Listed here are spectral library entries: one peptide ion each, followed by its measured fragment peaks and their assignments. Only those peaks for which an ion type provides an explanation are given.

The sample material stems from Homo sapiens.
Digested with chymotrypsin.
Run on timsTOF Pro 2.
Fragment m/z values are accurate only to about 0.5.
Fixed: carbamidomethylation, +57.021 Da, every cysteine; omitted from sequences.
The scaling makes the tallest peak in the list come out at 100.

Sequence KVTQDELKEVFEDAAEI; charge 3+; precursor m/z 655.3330
243.2 ... 5 <y2-H2O>; 545.0 ... 11 <b14³⁺>;
568.6 ... 14 <b15³⁺>; 659.4 ... 13 <b11²⁺>;
723.9 ... 5 <b12²⁺>; 781.4 ... 7 <b13²⁺>;
814.4 ... 9 <b7>; 816.9 ... 47 <b14²⁺>;
852.4 ... 71 <b15²⁺>; 917.0 ... 100 <b16²⁺>
Reliability: firm